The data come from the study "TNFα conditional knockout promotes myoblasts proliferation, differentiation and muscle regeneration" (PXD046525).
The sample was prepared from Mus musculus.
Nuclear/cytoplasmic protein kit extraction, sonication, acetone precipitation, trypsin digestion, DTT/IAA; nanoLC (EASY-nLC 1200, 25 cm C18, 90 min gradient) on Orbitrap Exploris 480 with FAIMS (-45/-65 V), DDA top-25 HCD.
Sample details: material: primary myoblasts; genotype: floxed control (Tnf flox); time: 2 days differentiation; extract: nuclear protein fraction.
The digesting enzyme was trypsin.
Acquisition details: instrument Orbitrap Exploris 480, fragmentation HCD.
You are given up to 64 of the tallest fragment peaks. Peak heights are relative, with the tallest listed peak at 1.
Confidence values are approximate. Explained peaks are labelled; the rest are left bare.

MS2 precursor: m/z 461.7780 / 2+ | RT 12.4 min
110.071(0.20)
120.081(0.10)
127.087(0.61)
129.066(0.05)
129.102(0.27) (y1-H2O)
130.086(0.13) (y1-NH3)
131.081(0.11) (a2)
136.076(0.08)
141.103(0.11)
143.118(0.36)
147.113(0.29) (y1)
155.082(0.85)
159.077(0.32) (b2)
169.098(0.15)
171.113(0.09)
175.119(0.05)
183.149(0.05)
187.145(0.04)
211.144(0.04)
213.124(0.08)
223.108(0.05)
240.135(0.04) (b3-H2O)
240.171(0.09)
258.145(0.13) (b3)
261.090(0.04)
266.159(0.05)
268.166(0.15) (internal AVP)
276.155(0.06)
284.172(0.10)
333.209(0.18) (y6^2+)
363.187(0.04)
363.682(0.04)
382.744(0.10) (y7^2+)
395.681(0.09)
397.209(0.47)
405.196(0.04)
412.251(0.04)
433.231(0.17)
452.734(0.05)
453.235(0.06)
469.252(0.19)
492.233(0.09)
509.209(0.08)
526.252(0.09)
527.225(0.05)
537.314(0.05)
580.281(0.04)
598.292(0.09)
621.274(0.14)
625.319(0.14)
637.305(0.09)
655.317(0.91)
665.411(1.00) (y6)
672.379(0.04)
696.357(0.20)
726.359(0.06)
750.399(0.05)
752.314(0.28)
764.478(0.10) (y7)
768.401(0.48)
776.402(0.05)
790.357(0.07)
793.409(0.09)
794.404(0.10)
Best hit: SAVPRPPAK
Posterior probability: 95%
Other contenders: none found
Chemical formula: C41H71N13O11; Bonds covered: 3 of 8; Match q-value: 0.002; Taxon: Mus musculus